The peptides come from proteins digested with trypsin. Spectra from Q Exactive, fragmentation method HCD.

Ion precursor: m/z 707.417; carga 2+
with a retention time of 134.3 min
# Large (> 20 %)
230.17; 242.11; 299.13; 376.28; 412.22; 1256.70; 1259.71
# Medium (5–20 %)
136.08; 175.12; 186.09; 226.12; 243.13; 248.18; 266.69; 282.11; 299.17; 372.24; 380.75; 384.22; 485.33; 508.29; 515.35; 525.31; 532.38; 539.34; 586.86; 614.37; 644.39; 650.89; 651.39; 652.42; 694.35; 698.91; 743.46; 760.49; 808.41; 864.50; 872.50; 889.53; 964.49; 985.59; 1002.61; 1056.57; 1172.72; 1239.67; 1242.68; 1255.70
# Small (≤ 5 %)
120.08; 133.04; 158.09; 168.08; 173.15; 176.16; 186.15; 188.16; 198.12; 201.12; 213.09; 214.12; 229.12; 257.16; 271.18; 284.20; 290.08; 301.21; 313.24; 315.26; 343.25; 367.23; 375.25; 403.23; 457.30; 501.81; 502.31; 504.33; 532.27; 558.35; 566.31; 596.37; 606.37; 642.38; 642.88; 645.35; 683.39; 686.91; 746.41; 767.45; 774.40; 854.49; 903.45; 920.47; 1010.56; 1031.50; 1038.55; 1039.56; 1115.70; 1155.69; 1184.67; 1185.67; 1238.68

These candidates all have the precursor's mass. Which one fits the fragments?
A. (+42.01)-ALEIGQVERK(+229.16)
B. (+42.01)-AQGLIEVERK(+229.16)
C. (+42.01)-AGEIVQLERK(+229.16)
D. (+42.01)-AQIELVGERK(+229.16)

Select B ((+42.01)-AQGLIEVERK(+229.16)). In terms of matched b and y ions, the counts are 5 for A, 16 for B, 4 for C and 7 for D.

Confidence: secure, 99%
Fragment ions:
m/z 376.28: y1
m/z 532.38: y2
m/z 760.49: y4
m/z 889.53: y5
m/z 1002.61: y6
m/z 501.81: y6++
m/z 1115.70: y7
m/z 558.35: y7++
m/z 1172.72: y8
m/z 586.86: y8++
m/z 650.89: y9++
m/z 242.11: b2
m/z 299.13: b3
m/z 412.22: b4
m/z 525.31: b5
m/z 1038.55: b9
m/z 515.35: y2-NH3
m/z 644.39: y3-NH3
m/z 743.46: y4-NH3
m/z 872.50: y5-NH3
m/z 985.59: y6-NH3
m/z 1155.69: y8-NH3
m/z 642.38: y9-NH3++
m/z 282.11: b3-NH3
m/z 214.12: a2
m/z 384.22: a4
m/z 1010.56: a9
m/z 698.91: prec-NH3++
m/z 158.09: int(QG-CO)
m/z 186.09: int(QG)
m/z 201.12: int(EV-CO)
m/z 229.12: int(EV)
m/z 243.13: int(IE)
m/z 284.20: int(GLI)
m/z 299.17: int(QGL)
m/z 230.17: whole tag
m/z 502.31: y6++ isotope
m/z 642.88: y9-NH3++ isotope
m/z 651.39: y9++ isotope
Apparently also in the isolation window: (+229.16)-AAIEC(+57.02)EQPQPDLYK(+229.16), 3+, precursor 707.37. Ions: b2 372.24, b3 485.33, y2 539.34, b4 614.37, y3 652.42, y4 767.45, b5 774.40, y5 864.50, b6 903.45, b7 1031.50